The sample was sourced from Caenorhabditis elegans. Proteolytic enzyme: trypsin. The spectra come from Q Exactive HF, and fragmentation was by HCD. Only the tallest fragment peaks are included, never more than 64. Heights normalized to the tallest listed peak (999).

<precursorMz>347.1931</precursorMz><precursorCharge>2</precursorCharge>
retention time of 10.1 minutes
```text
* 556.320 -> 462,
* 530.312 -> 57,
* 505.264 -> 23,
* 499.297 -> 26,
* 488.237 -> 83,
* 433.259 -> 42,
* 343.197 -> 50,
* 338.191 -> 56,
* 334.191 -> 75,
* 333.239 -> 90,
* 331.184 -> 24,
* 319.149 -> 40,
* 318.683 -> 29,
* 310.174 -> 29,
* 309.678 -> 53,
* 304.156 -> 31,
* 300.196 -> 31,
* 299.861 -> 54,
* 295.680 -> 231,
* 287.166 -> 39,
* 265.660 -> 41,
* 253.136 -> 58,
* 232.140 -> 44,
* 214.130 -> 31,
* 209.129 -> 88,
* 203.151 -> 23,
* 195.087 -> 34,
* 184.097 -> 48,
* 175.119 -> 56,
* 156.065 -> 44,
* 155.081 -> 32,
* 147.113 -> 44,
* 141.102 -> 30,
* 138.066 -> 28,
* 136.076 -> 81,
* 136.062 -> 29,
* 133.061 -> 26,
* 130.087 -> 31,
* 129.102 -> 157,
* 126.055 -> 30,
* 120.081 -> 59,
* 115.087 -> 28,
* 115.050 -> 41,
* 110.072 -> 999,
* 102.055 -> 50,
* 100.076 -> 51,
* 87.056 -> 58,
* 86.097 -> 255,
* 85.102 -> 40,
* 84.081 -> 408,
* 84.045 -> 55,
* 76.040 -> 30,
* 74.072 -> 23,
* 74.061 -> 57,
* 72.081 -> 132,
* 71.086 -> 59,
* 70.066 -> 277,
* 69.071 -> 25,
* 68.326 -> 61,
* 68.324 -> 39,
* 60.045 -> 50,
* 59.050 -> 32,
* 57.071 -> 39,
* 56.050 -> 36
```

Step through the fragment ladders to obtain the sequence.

The precursor at m/z 347.1931 with charge 2+ has a neutral mass of 692.372 Da.

y series read C-terminus first; origin at water plus a proton (19.018):
y1 76.040: +57.022 = G
y 343.197: +267.157 = a gap, not read here
y 499.297: +156.100 = R
y 556.320: +57.023 = G
Taking the last y ion from MH+ leaves 137.06 = H

Here is the b series, read from the N-terminus and starting from a proton (1.007):
b2 195.087: +194.080 = a mass that would fit G + H
b 505.264: +310.177 = a gap, not read here
Spacing between the final b ion and MH+ minus water: 170.10 = a mass that would fit A + V, or G + L/I

From b 505.264, y 343.197 and the neutral mass: 154.07 = a mass that would fit G + P
From b 505.264, y 76.040 and the neutral mass: 113.08 = L/I

These steps get as far as HGR<154.07>LG, leaving the gaps open. L is written for L/I.

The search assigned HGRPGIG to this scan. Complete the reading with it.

PG accounts for the 154.07 gap (calc. 154.074).
Calculated mass 692.372 Da; observed 692.372 Da.

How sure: 95%
Identified fragments:
- P immonium, 70.066
- y1, 76.040
- L/I immonium, 86.097
- H immonium, 110.072
- PG internal, 155.081
- b2, 195.087
- GR internal, 214.130
- b5++, 253.136
- b6++, 309.678
- precursor-H2O++, 338.191
- y4, 343.197
- b5-NH3, 488.237
- y5, 499.297
- b5, 505.264
- y6, 556.320